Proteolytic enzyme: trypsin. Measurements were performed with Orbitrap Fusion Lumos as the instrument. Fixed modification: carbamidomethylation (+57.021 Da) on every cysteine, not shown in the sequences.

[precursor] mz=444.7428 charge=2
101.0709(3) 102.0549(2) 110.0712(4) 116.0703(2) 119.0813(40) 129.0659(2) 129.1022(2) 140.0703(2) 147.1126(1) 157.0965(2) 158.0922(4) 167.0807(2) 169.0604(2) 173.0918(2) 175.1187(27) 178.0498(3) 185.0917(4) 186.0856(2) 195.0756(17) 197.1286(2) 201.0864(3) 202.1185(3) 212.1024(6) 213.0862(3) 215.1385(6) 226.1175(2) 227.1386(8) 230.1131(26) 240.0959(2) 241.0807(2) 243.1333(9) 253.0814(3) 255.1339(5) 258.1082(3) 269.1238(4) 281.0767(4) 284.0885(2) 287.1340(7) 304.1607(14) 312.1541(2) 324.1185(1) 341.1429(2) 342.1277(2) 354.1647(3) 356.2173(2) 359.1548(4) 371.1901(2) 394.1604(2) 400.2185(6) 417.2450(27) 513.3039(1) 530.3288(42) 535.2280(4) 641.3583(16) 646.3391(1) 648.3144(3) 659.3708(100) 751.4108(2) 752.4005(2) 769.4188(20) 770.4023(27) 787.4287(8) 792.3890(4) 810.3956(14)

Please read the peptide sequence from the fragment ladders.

The precursor has m/z 444.7428 and charge 2+, which gives a neutral mass of 887.471 Da.

y ladder, starting at 19.018 for water plus a proton, read from the C-terminus:
y1 175.1187: +156.1009 = R
y2 304.1607: +129.0420 = E
y3 417.2450: +113.0843 = L/I
y4 530.3288: +113.0838 = L/I
y5 659.3708: +129.0420 = E
y6 787.4287: +128.0579 = Q
Delta (MH+ - last y): 101.05 = T

From the N-terminus, the b series, with one proton (1.007) as its origin:
b2 230.1131: +229.1058 = possibly Q + T
b3 359.1548: +129.0417 = E

Assigned peptide TQELLER, theoretical mass 887.471 Da. The masses do not tell L from I, so that choice is not read from the ladders.

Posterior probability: 99%
Peak annotations: 175.1187 y1, 304.1607 y2, 417.2450 y3, 530.3288 y4, 659.3708 y5, 787.4287 y6, 230.1131 b2, 359.1548 b3, 158.0922 y1-NH3, 287.1340 y2-NH3, 400.2185 y3-NH3, 513.3039 y4-NH3, 641.3583 y5-H2O, 769.4188 y6-H2O, 770.4023 y6-NH3, 212.1024 b2-H2O, 213.0862 b2-NH3, 341.1429 b3-H2O, 342.1277 b3-NH3, 202.1185 a2, 215.1385 int(EL-CO), 240.0959 int(QE-H2O), 243.1333 int(EL), 258.1082 int(QE), 356.2173 int(ELL), 371.1901 int(QEL), 101.0709 imm Q, 102.0549 imm E